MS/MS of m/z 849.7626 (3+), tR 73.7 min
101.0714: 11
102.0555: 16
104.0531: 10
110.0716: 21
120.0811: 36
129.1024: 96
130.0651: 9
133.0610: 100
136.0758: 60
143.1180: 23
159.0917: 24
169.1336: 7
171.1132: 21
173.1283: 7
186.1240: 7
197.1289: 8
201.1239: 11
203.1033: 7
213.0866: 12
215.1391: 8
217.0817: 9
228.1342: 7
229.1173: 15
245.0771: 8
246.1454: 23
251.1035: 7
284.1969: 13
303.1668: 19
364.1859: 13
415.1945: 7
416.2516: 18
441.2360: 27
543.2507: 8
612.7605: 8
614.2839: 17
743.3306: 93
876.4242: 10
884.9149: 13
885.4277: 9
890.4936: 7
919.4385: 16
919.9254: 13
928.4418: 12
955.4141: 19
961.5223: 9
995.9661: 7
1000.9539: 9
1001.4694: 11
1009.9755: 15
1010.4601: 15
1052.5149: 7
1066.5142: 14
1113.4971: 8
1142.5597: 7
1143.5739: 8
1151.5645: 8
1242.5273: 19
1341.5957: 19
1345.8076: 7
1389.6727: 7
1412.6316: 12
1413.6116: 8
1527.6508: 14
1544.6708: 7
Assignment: REEQAEPDGTEVADKISYLLGLN
Est. probability: 0.99
Formula: C109H175N29O41 | Monoisotopic mass: 2546.2500 Da | Share of listed intensity explained: 61% | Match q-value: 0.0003 | Observed mass: 2546.266 Da
Peak assignments:
101.0714: 11 Q immonium
102.0555: 16 E immonium
104.0531: 10 ?
110.0716: 21 ?
120.0811: 36 ?
129.1024: 96 ?
130.0651: 9 ?
133.0610: 100 y_1
136.0758: 60 Y immonium
143.1180: 23 int VA-CO
159.0917: 24 ?
169.1336: 7 ?
171.1132: 21 int VA
173.1283: 7 int IS-CO
186.1240: 7 ?
197.1289: 8 ?
201.1239: 11 int IS
203.1033: 7 ?
213.0866: 12 int PD
215.1391: 8 ?
217.0817: 9 ?
228.1342: 7 y_2-H2O
229.1173: 15 y_2-NH3
245.0771: 8 ?
246.1454: 23 y_2
251.1035: 7 int SY
284.1969: 13 int LLG
303.1668: 19 y_3
364.1859: 13 int ISY
415.1945: 7 b_3
416.2516: 18 y_4
441.2360: 27 ?
543.2507: 8 b_4
612.7605: 8 b_11-H2O++
614.2839: 17 ?
743.3306: 93 b_6
876.4242: 10 ?
884.9149: 13 b_16++
885.4277: 9 ?
890.4936: 7 ?
919.4385: 16 b_17-H2O++
919.9254: 13 b_17-NH3++
928.4418: 12 b_17++
955.4141: 19 b_8
961.5223: 9 ?
995.9661: 7 ?
1000.9539: 9 ?
1001.4694: 11 ?
1009.9755: 15 b_18++
1010.4601: 15 ?
1052.5149: 7 ?
1066.5142: 14 b_19++
1113.4971: 8 ?
1142.5597: 7 b_21-H2O++
1143.5739: 8 ?
1151.5645: 8 b_21++
1242.5273: 19 b_11
1341.5957: 19 b_12
1345.8076: 7 ?
1389.6727: 7 ?
1412.6316: 12 b_13
1413.6116: 8 ?
1527.6508: 14 b_14
1544.6708: 7 ?

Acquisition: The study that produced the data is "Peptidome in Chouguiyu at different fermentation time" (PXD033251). The sample was prepared from Siniperca chuatsi. The sample: material: fermented fish (Chouguiyu); treatment: spontaneous fermentation; time: 8 days fermentation; extract: peptide extract (0.01 M HCl, ethanol deproteinised). The peptides under study were measured in the absence of a protease digestion step. These are HCD spectra acquired on Q Exactive HF.